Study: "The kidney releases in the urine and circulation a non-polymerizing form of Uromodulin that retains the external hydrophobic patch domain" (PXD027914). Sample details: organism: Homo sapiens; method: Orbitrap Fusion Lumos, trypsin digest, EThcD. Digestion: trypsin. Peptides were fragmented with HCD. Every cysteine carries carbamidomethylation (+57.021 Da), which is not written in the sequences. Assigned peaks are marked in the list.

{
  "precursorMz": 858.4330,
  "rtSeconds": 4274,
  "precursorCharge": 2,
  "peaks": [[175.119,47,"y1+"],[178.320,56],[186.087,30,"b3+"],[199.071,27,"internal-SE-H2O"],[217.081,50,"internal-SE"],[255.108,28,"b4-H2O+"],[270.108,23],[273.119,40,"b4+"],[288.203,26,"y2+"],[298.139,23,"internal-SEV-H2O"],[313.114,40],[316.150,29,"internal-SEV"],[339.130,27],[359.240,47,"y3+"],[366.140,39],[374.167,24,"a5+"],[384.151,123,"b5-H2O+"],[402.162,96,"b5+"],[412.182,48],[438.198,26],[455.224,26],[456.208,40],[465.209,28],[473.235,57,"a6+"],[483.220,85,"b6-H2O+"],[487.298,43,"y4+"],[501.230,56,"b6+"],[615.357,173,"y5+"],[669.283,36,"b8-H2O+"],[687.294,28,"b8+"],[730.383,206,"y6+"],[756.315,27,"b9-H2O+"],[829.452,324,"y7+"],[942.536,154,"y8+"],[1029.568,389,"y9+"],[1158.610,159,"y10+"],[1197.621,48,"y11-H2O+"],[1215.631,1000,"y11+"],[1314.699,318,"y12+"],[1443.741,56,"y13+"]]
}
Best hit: GGASEVGESIVDQQALR
Reliability: secure, 99%
Modified residues: none
Molecular formula: C70H118N22O28
Calculated monoisotopic mass: 1714.8486 Da
Precursor error: +1.7 ppm
Backbone bonds with an ion: 14 of 16
Stretches of unproven order: G1-A3